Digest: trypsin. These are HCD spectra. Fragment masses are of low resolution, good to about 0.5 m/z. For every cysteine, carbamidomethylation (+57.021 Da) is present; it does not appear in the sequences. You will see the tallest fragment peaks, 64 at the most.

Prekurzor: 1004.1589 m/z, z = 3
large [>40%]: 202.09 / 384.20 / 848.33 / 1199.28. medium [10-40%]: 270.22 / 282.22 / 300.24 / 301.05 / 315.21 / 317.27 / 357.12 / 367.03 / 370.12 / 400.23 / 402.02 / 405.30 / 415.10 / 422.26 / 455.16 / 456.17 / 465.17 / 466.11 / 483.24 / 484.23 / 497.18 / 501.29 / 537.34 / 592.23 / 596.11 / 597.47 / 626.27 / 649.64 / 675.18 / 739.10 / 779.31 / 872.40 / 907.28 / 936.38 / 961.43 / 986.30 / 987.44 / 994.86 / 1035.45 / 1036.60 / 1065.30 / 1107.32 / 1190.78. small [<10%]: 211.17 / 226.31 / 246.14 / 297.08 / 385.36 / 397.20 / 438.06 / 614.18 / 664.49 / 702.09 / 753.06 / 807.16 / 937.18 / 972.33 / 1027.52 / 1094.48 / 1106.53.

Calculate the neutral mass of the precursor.
It is 3009.455 Da, since (m/z − 1.00728) × 3 gives that value.

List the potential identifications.
SNLSVLPIDEHTEENPEAKQELDQFK (99%)

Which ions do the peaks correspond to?
y3 (422.26); y4 (537.34); y6 (779.31); y7 (907.28); y8 (1035.45); y9 (1106.53); y16²⁺ (972.33); y17²⁺ (1036.60); y18²⁺ (1094.48); y20²⁺ (1199.28); b2 (202.09); b3 (315.21); b4 (402.02); b5 (501.29); b6 (614.18); b3-H2O (297.08); b4-H2O (384.20); b5-H2O (483.24); b4-H2O 13C (385.36)

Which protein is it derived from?
Trifunctional nucleotide phosphoesterase protein YfkN (yfkN, O34313), residues 942 to 967.

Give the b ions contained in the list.
b2, b3, b4, b5 and b6.

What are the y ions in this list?
y3, y4, y6, y7, y8, y9, y16, y17, y18 and y20.

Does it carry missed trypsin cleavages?
1, namely after K19.